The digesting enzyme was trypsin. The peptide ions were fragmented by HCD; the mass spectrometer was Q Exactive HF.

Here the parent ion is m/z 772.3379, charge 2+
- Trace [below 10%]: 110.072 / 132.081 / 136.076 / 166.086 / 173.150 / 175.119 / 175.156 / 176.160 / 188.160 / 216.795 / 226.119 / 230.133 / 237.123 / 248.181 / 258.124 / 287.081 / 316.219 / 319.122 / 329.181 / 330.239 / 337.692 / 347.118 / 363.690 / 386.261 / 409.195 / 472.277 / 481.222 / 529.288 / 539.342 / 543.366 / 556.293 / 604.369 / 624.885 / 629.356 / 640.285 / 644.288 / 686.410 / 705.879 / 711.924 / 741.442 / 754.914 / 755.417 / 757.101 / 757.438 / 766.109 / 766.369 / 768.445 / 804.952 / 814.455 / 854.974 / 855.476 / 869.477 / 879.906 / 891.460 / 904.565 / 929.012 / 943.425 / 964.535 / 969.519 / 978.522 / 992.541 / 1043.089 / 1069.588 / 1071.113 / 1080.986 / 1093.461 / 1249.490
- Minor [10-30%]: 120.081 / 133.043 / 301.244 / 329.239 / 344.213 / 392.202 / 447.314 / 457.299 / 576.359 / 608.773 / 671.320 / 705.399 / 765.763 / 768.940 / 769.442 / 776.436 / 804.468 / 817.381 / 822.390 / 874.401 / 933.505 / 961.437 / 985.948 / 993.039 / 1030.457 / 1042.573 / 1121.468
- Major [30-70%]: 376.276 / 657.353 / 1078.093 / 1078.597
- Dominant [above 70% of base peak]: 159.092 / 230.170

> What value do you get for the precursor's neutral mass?
The calculation (m/z − 1.00728) × 2 returns 1542.661 Da.

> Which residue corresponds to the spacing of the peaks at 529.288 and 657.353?
Gap: 128.065 | Match: glutamine (Q) | Residue mass: 128.059

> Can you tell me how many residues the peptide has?
Peptide length = 11 residues.

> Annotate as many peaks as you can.
y1 (166.086); y2 (237.123); b1 (344.213); b2 (472.277); b3 (529.288); b4 (657.353); b5 (817.381); b6 (874.401); b7 (961.437); b8 (1121.468); b7-H2O (943.425); a1 (316.219); a4 (629.356); imm. F (120.081); imm. C(cam) (133.043); imm. W (159.092); tag ion (230.170)

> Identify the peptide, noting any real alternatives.
[+229.1629]-NQGQC[+57.0215]GSC[+57.0215]WAF
Posterior probability: 99%

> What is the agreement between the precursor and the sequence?
Theoretical m/z = 772.3346, thus error = +4.3 ppm.

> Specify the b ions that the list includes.
b1, b2, b3, b4, b5, b6, b7 and b8.